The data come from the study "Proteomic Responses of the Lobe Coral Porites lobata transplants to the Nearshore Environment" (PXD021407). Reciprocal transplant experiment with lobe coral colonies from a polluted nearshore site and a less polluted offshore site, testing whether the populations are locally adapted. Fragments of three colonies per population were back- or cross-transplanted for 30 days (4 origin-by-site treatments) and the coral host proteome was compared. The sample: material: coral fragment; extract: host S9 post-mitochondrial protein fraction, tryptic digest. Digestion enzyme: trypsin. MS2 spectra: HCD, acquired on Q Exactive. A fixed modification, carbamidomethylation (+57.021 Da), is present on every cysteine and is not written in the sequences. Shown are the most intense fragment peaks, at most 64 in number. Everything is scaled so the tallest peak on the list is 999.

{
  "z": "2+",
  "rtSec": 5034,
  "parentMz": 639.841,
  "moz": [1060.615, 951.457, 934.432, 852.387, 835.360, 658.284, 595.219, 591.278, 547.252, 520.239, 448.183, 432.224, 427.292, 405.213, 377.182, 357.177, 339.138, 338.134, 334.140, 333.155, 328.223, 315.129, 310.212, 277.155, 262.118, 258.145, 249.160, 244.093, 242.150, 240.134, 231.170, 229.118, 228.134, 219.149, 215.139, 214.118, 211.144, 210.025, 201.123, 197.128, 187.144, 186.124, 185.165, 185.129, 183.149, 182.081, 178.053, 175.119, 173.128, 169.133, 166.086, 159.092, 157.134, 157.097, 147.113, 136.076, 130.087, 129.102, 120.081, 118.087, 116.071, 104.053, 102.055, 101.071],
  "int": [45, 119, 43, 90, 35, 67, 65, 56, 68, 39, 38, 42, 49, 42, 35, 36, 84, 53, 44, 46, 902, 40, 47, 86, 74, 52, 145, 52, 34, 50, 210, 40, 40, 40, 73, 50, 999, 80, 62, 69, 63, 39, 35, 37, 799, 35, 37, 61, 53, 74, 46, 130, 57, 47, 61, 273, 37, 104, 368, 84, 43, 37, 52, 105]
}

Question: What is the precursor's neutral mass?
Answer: 1277.667 Da, from (m/z − 1.00728) × 2.

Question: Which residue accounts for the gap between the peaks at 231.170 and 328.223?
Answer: Gap of 97.053 observed, consistent with residue mass 97.053 for proline (P).

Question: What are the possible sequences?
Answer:
- YLQDAFNVPLV (99%)

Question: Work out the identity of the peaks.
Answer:
ion	m/z
y1	118.09
y2	231.17
y3	328.22
y4	427.29
b2	277.16
b3	405.21
b4	520.24
b5	591.28
b7	852.39
b8	951.46
y3-18	310.21
b7-17	835.36
b8-17	934.43
a2	249.16
int QDA	315.13
int AFN	333.16
int DAF	334.14
int LQD	357.18
int AFNV	432.22
int DAFN	448.18
Imm-Q	101.07
Imm-F	120.08
Imm-Y	136.08

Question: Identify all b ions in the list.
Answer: b2, b3, b4, b5, b7 and b8.

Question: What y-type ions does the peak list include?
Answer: y1, y2, y3 and y4.